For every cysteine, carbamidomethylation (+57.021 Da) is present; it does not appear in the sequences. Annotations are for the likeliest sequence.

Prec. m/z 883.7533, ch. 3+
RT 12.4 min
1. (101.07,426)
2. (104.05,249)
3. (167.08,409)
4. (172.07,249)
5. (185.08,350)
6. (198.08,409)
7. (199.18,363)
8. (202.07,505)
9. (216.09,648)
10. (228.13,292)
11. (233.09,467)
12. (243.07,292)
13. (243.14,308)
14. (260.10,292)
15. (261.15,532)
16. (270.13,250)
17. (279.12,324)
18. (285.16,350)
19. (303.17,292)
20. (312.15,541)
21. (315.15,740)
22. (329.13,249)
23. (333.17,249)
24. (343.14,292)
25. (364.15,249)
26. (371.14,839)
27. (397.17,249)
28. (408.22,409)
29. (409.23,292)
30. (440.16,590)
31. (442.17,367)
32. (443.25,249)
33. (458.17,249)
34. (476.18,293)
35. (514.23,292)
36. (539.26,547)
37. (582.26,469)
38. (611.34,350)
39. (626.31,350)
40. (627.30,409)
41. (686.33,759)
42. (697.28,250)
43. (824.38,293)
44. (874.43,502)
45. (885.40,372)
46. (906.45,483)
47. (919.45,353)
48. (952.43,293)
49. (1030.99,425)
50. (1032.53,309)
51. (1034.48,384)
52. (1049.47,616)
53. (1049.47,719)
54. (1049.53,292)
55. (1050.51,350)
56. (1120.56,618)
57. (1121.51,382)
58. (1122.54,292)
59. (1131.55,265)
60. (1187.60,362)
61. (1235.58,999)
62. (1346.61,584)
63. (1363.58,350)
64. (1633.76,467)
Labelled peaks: 261.15 [y_2 +NK], 408.22 [y_3 +F], 539.26 [y_4 +M], 270.13 [y_4^2+], 686.33 [y_5 +F], 952.43 [y_7 +EH], 1049.47 [y_8 +P], 1120.56 [y_9 +A], 1235.58 [y_10 +D], 1363.58 [y_11 +Q], 1633.76 [y_14 +NGV], 1030.99 [y_18^2+], 476.18 [b_4], 1187.60 [b_11], 1121.51 [b_20^2+], 1346.61 [y_11-NH3], 1122.54 [y_20-NH3^2+], 243.07 [b_2-H2O], 371.14 [b_3-H2O], 458.17 [b_4-H2O], 885.40 [b_8-H2O], 233.09 [a_2], 260.10 [internal-MQ], 279.12 [internal-FM], 285.16 [internal-LNG], 364.15 [internal-PEH], 101.07 [imm Q]
ID: EMQSLSNILNGVQDAPEHFMFNK (99%)
Modifications: none
Theoretical neutral mass: 2648.2363 Da
Backbone bonds with an ion: 13 of 22
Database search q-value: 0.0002
Order taken from the database: E1-S4, S6-L9, N10-G11, E17-H18, N22-K23

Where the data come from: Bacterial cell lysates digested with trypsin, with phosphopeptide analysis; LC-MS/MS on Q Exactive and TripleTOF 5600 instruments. Sample conditions: organism: Helicobacter pylori. Peptides were generated by digestion with trypsin.